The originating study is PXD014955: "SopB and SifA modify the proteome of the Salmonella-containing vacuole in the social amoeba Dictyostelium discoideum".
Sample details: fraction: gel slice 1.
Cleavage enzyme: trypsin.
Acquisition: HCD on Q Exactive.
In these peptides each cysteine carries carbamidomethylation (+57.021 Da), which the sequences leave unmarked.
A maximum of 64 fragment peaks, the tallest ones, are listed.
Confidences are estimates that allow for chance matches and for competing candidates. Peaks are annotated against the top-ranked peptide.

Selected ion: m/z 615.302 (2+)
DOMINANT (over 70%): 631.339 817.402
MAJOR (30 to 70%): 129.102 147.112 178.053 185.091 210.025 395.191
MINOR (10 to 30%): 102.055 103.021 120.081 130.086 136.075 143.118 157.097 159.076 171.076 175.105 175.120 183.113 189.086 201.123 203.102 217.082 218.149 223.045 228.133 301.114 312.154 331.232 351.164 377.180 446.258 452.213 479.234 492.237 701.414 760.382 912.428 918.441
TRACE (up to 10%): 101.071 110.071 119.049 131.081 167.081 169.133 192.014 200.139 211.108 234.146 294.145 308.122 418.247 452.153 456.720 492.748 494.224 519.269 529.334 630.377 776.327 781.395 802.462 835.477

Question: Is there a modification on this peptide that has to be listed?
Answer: Yes. What should be reported: cyclisation to pyroglutamate on the N-terminus.

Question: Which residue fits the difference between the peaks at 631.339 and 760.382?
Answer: That is a gap of 129.043, so it matches glutamate (E) (residue mass 129.043).

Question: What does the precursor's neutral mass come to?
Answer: Mass (neutral) 1228.589 Da, computed as (m/z − 1.00728) × 2.

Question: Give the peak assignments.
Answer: 147.112 [y1+ +K], 218.149 [y2+ +A], 331.232 [y3+ +L], 446.258 [y4+ +D], 631.339 [y6+ +GQ], 760.382 [y7+ +E], 817.402 [y8+ +G], 918.441 [y9+ +T], 211.108 [b2+ +(-17.03)-QV], 312.154 [b3+ +T], 129.102 [y1-H2O+], 130.086 [y1-NH3+], 200.139 [y2-H2O+], 201.123 [y2-NH3+], 294.145 [b3-H2O+], 395.191 [b4-H2O+], 452.213 [b5-H2O+], 183.113 [a2+], 131.081 [int(TG-CO)], 159.076 [int(TG)], 175.105 [int(TT-CO)], 185.091 [int(TT-H2O)], 203.102 [int(TT)], 301.114 [int(GQD)], 101.071 [immonium Q], 102.055 [immonium E]

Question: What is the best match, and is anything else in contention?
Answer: (-17.03)-QVTTGEGQDLAK
P(correct): 99%

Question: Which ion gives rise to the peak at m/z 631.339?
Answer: It is y6+ at m/z 631.339: the last 6 residues (GQDLAK), charge 1+.

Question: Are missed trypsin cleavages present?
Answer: No site was missed.

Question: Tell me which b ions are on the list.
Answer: b2 and b3.